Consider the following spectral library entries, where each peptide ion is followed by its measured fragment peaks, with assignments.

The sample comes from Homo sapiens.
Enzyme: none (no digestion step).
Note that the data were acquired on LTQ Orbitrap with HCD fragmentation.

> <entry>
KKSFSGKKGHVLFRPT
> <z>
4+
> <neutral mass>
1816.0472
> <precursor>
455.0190
m/z (Th), Relative, annotation
110.071, 6, Imm-H
120.081, 7, Imm-F
129.102, 22, b2^2
133.970, 1, 
136.075, 2, 
185.164, 2, 
186.123, 2, 
195.087, 2, 
207.112, 6, 
217.118, 3, y2
227.956, 1, 
228.888, 1, 
230.884, 4, 
235.107, 1, 
240.170, 1, b2-17
264.912, 3, 
287.149, 2, 
298.823, 1, 
300.818, 7, 
302.814, 14, 
304.175, 2, 
308.807, 2, 
318.791, 3, 
320.824, 23, 
336.801, 2, 
337.858, 2, 
340.814, 1, 
352.797, 3, 
356.870, 1, 
358.784, 1, 
360.778, 2, 
360.908, 23, 
369.816, 3, 
370.807, 2, 
373.219, 2, y3
376.794, 12, 
376.860, 2, 
377.792, 1, 
378.791, 12, 
378.853, 6, 
378.887, 2, 
378.919, 12, 
378.954, 2, 
379.785, 3, 
380.560, 4, 
386.235, 1, 
389.892, 2, 
390.862, 3, 
394.805, 10, 
396.801, 100, 
396.894, 2, 
404.790, 4, 
407.806, 2, 
413.879, 2, 
414.811, 33, 
416.809, 2, 
416.878, 2, 
417.259, 2, LFR internal
418.256, 1, 
418.800, 2, 
419.814, 3, 
431.891, 1, 
434.801, 1, 
436.806, 4, 
442.739, 2, 
450.759, 4, precursor-17^4
451.012, 2, precursor-17^4 M+1
452.809, 2, 
472.776, 11, 
472.837, 11, 
472.904, 5, 
473.773, 4, 
479.266, 3, 
490.722, 2, 
490.785, 4, 
503.256, 2, y4-17
514.803, 2, 
520.287, 16, y4
520.800, 1, 
520.958, 1, y14^3
527.811, 2, y9^2
528.801, 2, 
534.800, 2, b10-17^2
543.314, 3, b10^2
557.981, 1, 
558.775, 2, 
563.657, 2, y15^3
580.293, 1, 
591.858, 1, y10^2
595.331, 2, 
608.803, 3, 
620.369, 2, y11^2
633.371, 21, y5
663.885, 5, y12^2
732.439, 5, y6
737.419, 2, y13^2
780.935, 3, y14^2
829.429, 3, 
926.519, 3, y8
1054.612, 1, y9
Posterior probability: 99%

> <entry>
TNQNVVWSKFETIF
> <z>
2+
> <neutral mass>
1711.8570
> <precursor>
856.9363
m/z (Th), Relative, annotation
110.071, 54, 
120.080, 78, Imm-F
126.054, 17, 
129.102, 100, 
130.064, 15, 
131.117, 10, 
136.075, 63, 
138.054, 37, 
157.133, 11, 
159.091, 38, Imm-W
166.086, 16, y1
183.148, 10, 
185.128, 14, 
186.123, 21, 
187.143, 35, 
197.127, 14, 
198.086, 12, b2-18
198.122, 9, 
203.102, 20, 
204.086, 21, 
214.118, 16, 
215.138, 24, 
216.096, 44, b2
216.133, 28, 
225.098, 10, 
226.081, 12, 
226.117, 14, 
229.153, 12, 
237.133, 11, 
242.149, 10, 
243.107, 50, 
277.117, 11, 
279.169, 19, y2
313.185, 12, NVV internal
325.148, 16, 
327.129, 19, b3-17
342.175, 11, QNV internal
344.155, 28, b3
360.154, 13, FET-18 internal
378.165, 12, FET internal
396.150, 10, 
402.211, 11, WSK internal
413.174, 13, 
424.145, 20, 
441.172, 24, b4-17
456.221, 12, NQNV internal
458.199, 42, b4
467.187, 10, 
473.240, 10, 
477.209, 10, 
488.249, 15, 
495.220, 12, 
512.244, 16, 
522.229, 14, 
529.271, 23, b9^2
539.255, 10, b5-18
540.241, 31, b5-17
549.277, 15, WSKF internal
556.262, 9, 
557.266, 63, b5
593.290, 14, 
601.333, 14, 
603.362, 10, 
619.344, 13, 
621.290, 10, 
639.306, 11, b6-17
648.345, 12, 
656.337, 19, b6
662.316, 9, 
674.254, 10, 
678.323, 25, 
688.365, 22, 
706.374, 11, 
747.205, 14, 
761.357, 21, 
763.432, 10, 
765.211, 12, 
777.393, 14, 
779.370, 25, 
784.421, 16, y6
842.408, 10, b7
860.426, 22, 
871.450, 16, y7
874.445, 13, 
876.456, 10, 
878.440, 19, 
941.681, 9, 
960.465, 11, 
973.504, 18, 
977.496, 10, 
991.521, 11, 
1004.698, 9, 
1057.530, 16, b9
1058.539, 17, b9 M+1
1150.087, 10, 
1156.611, 9, y9
1185.096, 9, 
1396.701, 10, 
1416.683, 9, b12-18
1514.257, 11, 
Posterior probability: 99%

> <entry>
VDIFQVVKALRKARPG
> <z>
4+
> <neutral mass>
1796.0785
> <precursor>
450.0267
m/z (Th), Relative, annotation
110.071, 3, 
120.080, 45, Imm-F
129.102, 7, 
136.075, 2, 
137.059, 3, 
141.102, 2, 
143.117, 3, 
147.055, 3, 
149.023, 2, 
156.101, 2, 
165.102, 10, y3^2
167.055, 1, 
169.052, 1, 
169.097, 10, 
173.091, 3, y2
183.010, 4, 
183.112, 4, 
187.107, 13, a2
200.139, 2, KA internal
201.123, 62, DI-28 internal
215.102, 10, b2
228.133, 2, QV internal
229.117, 13, DI internal
233.164, 10, IF-28 internal
259.108, 3, 
261.159, 4, IF internal
276.133, 19, FQ internal
308.806, 4, 
311.057, 1, 
318.791, 12, 
319.025, 3, 
330.180, 1, 
332.807, 2, 
332.972, 1, 
336.802, 10, 
337.036, 7, 
345.011, 2, 
355.800, 6, 
361.025, 6, 
362.025, 9, 
363.022, 13, 
363.789, 2, 
375.201, 5, FQV internal
376.184, 3, DIF internal
381.800, 1, 
389.217, 3, IFQ internal
394.102, 2, 
399.256, 2, y7^2
400.229, 1, y4
403.985, 2, 
408.791, 2, 
426.776, 1, 
426.800, 2, 
430.266, 1, 
432.088, 1, 
434.082, 2, 
434.776, 8, y8^2
435.613, 11, 
435.943, 14, 
439.746, 1, 
440.741, 2, 
441.615, 3, y12^3
462.315, 2, 
467.745, 3, 
467.838, 3, 
478.960, 9, 
490.309, 3, 
490.639, 20, y13^3
498.824, 20, y9^2
504.244, 2, DIFQ internal
511.849, 3, 
528.329, 7, y5
539.845, 4, y10-17^2
548.358, 52, y10^2
560.672, 1, 
566.676, 8, y15^3
575.878, 4, 
589.379, 7, y11-17^2
597.892, 94, y11^2
602.883, 1, 
640.902, 1, 
644.403, 2, 
644.896, 6, 
649.413, 4, 
649.915, 4, 
652.915, 4, 
653.408, 21, y12-17^2
661.921, 96, y12^2
667.404, 4, y6-17
717.938, 5, 
726.942, 13, y13-17^2
735.455, 100, y13^2
740.448, 2, 
740.947, 3, 
780.481, 1, y7-17
796.989, 1, 
797.493, 2, 
851.518, 4, y8-17
979.610, 2, y9-17
1078.683, 1, y10-17
Posterior probability: 99%

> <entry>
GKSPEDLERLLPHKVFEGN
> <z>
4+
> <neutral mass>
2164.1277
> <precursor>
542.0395
m/z (Th), Relative, annotation
110.071, 8, Imm-H
120.080, 21, Imm-F
129.102, 100, 
130.065, 3, 
133.060, 29, y1
136.075, 10, 
139.086, 4, 
141.102, 6, 
143.117, 5, 
157.097, 9, 
159.091, 9, 
168.113, 3, b2-18
169.097, 8, b2-17
171.112, 5, 
173.055, 14, y2-17
185.091, 7, 
186.123, 39, b2
187.107, 3, 
190.082, 8, y2
199.107, 6, 
201.123, 2, 
219.149, 3, 
225.134, 4, 
227.102, 3, 
229.154, 3, 
235.118, 5, 
240.133, 3, 
244.128, 3, 
249.122, 3, 
255.144, 8, b3-18
263.105, 7, 
273.155, 9, b3
275.102, 2, 
277.118, 4, 
342.128, 3, PED internal
363.213, 3, PHK internal
370.681, 3, 
414.196, 4, 
427.223, 3, 
429.160, 3, SPED internal
455.723, 3, y8-17^2
456.742, 3, 
462.281, 2, PHKV internal
464.236, 4, y8^2
470.739, 3, 
483.765, 4, 
513.283, 3, 
514.021, 3, 
546.830, 4, 
563.296, 2, b10^2
595.864, 3, 
596.366, 3, 
600.819, 3, 
609.347, 2, PHKVF internal
619.837, 3, b11^2
620.323, 3, 
625.990, 9, 
631.666, 10, y16^3
652.905, 3, 
655.002, 5, 
660.675, 6, y17^3
664.867, 4, 
693.353, 4, y6
696.422, 4, 
704.381, 3, 
705.396, 4, 
708.384, 5, 
714.403, 5, 
736.895, 3, b13^2
738.392, 7, PHKVFE internal
740.422, 4, 
748.910, 5, 
757.920, 4, 
767.923, 3, y13-17^2
776.431, 3, y13^2
795.413, 8, 
825.442, 4, 
827.388, 3, 
830.418, 2, y7
831.442, 2, 
833.947, 4, y14^2
834.450, 5, y14^2 M+1
852.460, 4, 
853.447, 3, 
869.470, 5, 
880.965, 6, 
889.468, 2, y15-18^2
889.957, 7, y15-17^2
895.972, 3, 
898.467, 4, y15^2
898.971, 6, y15^2 M+1
910.436, 5, y8-17
924.486, 6, 
927.466, 8, y8
940.469, 6, 
966.522, 11, 
1025.559, 2, 
1053.556, 13, 
1200.633, 3, 
1287.670, 3, 
Posterior probability: 99%